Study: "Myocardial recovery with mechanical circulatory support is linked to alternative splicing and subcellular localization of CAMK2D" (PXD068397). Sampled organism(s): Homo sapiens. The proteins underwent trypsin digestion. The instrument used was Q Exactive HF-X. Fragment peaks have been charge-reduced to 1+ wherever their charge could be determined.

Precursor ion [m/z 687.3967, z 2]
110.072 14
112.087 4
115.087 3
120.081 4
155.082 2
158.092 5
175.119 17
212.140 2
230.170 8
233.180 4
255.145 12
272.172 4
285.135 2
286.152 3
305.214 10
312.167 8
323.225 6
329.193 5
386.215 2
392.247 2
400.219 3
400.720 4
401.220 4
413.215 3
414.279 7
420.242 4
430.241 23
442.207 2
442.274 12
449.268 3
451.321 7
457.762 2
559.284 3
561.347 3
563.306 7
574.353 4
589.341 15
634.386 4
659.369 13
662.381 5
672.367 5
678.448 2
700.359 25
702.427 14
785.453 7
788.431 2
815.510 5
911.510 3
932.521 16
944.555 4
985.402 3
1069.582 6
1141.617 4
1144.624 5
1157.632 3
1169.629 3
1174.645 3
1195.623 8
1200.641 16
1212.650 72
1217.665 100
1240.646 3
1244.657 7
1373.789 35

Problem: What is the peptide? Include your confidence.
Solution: [TMTpro]-HFLIETGPR
ID confidence: very strong

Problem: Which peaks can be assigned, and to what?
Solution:
mz,ion
110.072,Imm-H
112.087,Imm-R-NH3
120.081,Imm-F
158.092,y1-NH3
175.119,y1
255.145,y2-NH3
272.172,y2
305.214,tag ion
312.167,y3-NH3
329.193,y3
413.215,y4-NH3
414.279,a1
430.241,y4
442.274,b1
457.762,y8-H2O++
559.284,y5
561.347,a2
589.341,b2
672.367,y6
702.427,b3
785.453,y7
815.510,b4
932.521,y8
944.555,b5
1373.789,p

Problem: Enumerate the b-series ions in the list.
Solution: b1, b2, b3, b4 and b5.

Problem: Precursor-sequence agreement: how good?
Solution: Expected m/z 687.3967; deviation +0.1 ppm.

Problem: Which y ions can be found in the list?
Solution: y1, y2, y3, y4, y5, y6, y7 and y8.

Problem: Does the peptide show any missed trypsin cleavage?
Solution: No missed sites.